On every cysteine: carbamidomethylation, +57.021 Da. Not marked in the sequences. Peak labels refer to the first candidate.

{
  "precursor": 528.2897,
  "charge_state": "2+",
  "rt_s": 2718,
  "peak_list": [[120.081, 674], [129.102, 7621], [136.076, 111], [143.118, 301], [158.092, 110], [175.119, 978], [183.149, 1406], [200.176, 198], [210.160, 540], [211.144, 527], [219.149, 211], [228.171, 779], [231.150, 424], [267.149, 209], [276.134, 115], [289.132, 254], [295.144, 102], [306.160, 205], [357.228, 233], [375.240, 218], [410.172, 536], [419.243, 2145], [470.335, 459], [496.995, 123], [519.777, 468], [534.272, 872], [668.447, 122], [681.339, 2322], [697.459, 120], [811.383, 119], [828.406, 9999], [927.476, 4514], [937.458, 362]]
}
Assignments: 175.12 (y1 +R) | 306.16 (y2 +M) | 419.24 (y3 +L) | 534.27 (y4 +D) | 681.34 (y5 +F) | 828.41 (y6 +F) | 927.48 (y7 +V) | 228.17 (b2 +KV) | 375.24 (b3 +F) | 158.09 (y1-NH3) | 289.13 (y2-NH3) | 811.38 (y6-NH3) | 210.16 (b2-H2O) | 211.14 (b2-NH3) | 357.23 (b3-H2O) | 200.18 (a2) | 519.78 (prec-NH3++) | 267.15 (internal FF-CO) | 295.14 (internal FF) | 410.17 (internal FFD) | 120.08 (imm(F))
Sequence: KVFFDLMR
Estimated confidence: 0.99
Chemical formula: C50H78N12O11S
Theoretical neutral mass: 1054.5634 Da
Precursor mass error: +1.4 ppm
Intensity explained: 70%
Backbone bonds with an ion: 7 of 7
Residues whose order the peaks leave open: none

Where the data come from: Sample organism: Homo sapiens. Precursor fragmentation: HCD.